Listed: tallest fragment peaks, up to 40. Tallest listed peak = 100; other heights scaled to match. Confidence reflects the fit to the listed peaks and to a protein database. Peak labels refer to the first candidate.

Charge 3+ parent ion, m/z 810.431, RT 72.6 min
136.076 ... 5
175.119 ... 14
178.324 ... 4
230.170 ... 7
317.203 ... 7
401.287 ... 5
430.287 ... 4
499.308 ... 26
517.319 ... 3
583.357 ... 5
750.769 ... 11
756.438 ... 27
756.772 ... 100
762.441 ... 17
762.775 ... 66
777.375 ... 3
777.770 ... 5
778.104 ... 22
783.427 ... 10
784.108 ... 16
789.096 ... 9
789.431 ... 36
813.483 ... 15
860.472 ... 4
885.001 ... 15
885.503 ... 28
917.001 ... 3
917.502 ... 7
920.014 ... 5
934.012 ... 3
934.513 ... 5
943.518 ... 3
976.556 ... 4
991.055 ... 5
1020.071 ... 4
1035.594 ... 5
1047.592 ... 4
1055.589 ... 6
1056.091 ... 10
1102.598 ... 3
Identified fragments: 175.119 y1 | 401.287 y3 | 813.483 y7 | 917.001 y15²⁺ | 317.203 b1 | 430.287 b2 | 885.001 y15-CH4SO²⁺ | 499.308 b3-H3PO4 | 777.375 b5-H2O | 860.472 b6-H3PO4 | 1102.598 b8-H3PO4 | 777.770 parent-H3PO4³⁺ | 789.096 parent-CH4SO³⁺ | 136.076 immonium Y | 230.170 tag ion | 885.503 y15-CH4SO²⁺+i
Peptide candidates: {"[TMT6plex]-SLS[Phospho]PTYIELM[Oxidation]RPVSELIR": 0.85, "[TMT6plex]-SLSPT[Phospho]YIELM[Oxidation]RPVSELIR": 0.05}
Same sequence; the site is what is uncertain.
Molecular formula: C102[13C]4H179N25[15N]O34PS
Protein match: Titin (Ttn, A2ASS6)
Position in protein: 34063-34080
Species: Mus musculus
Order taken from the database: P4-R11, P12-E15

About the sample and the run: This sample is of Mus musculus origin. Recorded for this sample: strain: C57BL/6J; material: quadriceps muscle; extract: TiO2 phosphopeptide enrichment (acetyl-lysine flow-through); sex: male; mixed groups: young, aged, aged + Corylin, pooled reference. Enzymatic digestion was performed using trypsin. The instrument used was Orbitrap Fusion Lumos.